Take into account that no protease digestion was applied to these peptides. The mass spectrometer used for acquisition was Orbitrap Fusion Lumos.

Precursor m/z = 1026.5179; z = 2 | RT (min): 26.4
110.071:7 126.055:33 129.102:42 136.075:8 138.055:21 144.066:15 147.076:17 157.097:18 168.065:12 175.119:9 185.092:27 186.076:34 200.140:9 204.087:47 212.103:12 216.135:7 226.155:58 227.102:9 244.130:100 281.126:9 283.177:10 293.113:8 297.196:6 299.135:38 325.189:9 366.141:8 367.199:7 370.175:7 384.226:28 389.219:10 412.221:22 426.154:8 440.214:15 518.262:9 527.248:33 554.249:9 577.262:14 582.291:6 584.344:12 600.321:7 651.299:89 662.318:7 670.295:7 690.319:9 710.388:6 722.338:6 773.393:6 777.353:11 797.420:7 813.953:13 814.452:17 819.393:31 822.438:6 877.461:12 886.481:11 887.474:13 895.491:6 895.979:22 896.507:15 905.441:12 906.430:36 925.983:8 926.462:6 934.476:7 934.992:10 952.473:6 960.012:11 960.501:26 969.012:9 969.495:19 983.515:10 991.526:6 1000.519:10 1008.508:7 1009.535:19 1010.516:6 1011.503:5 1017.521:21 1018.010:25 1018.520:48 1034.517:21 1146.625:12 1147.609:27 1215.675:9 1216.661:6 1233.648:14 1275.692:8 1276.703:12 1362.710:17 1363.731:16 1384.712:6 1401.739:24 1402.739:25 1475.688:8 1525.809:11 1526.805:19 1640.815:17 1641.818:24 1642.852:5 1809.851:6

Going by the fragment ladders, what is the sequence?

Precursor m/z 1026.5179 at 2+ works out to 2051.021 Da neutral mass.

y ladder as read from the C-terminus, with water plus a proton (19.018) as the base:
y? 426.154: +407.136 = residues left unassigned
y? 554.249: +128.095 = K
y? 651.299: +97.050 = P
y? 722.338: +71.039 = A
y? 819.393: +97.055 = P
y? 906.430: +87.037 = S
y? 1034.517: +128.087 = K
y? 1147.609: +113.092 = L/I
y? 1275.692: +128.083 = K
y? 1362.710: +87.018 = S
y? 1640.815: +278.105 = a gap (could be D + Y, or F + M, in either order)
Beyond the last y ion, up to the whole peptide (MH+): 411.21 = residues left unassigned

The b series goes from the N-terminus, and its starting value is a proton (1.007):
b2 185.092: +184.085 = a gap (could be P + S, in either order)
b3 299.135: +114.043 = N
b4 412.221: +113.086 = L/I
b5 527.248: +115.027 = D
b6 690.319: +163.071 = Y
b7 777.353: +87.034 = S
b8 905.441: +128.088 = K
b9 1018.520: +113.079 = L/I
b10 1146.625: +128.105 = K
b11 1233.648: +87.023 = S
b13 1401.739: +168.091 = a gap (could be A + P, in either order)

That gives [184.085]NLDYSKLKSPAPK[407.136]; these steps do not settle the rest. Any L could be I.

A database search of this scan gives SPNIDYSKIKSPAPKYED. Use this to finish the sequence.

SP weighs 184.085, for the gap of 184.085.
YED weighs 407.133, for the gap of 407.136.
Peptide mass: 2051.021 Da (calculated).

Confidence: almost certain, 99%
Ion assignments: 426.154 (y3 +YED); 554.249 (y4 +K); 651.299 (y5 +P); 722.338 (y6 +A); 819.393 (y7 +P); 906.430 (y8 +S); 1034.517 (y9 +K); 1147.609 (y10 +I); 1275.692 (y11 +K); 1362.710 (y12 +S); 1525.809 (y13 +Y); 1640.815 (y14 +D); 877.461 (y15^2 +I); 934.476 (y16^2 +N); 185.092 (b2 +SP); 299.135 (b3 +N); 412.221 (b4 +I); 527.248 (b5 +D); 690.319 (b6 +Y); 777.353 (b7 +S); 905.441 (b8 +K); 1018.520 (b9 +I); 1146.625 (b10 +K); 1233.648 (b11 +S); 1401.739 (b13 +PA); 813.953 (b15^2 +PK); 895.491 (b16^2 +Y); 960.012 (b17^2 +E); 925.983 (y16-17^2); 281.126 (b3-18); 1000.519 (b9-18); 1384.712 (b13-17); 886.481 (b16-18^2); 157.097 (a2); 384.226 (a4); 662.318 (a6); 1017.521 (parent-18^2); 1018.010 (parent-17^2); 212.103 (int. PN); 216.135 (int. SK); 226.155 (int. PK); 293.113 (int. YE); 297.196 (int. APK); 325.189 (int. PNI); 389.219 (int. PKY); 440.214 (int. PNID); 518.262 (int. PKYE); 136.075 (immonium Y); 814.452 (b15^2 isotope); 1276.703 (y11 isotope); 1402.739 (b13 isotope); 1526.805 (y13 isotope); 1641.818 (y14 isotope)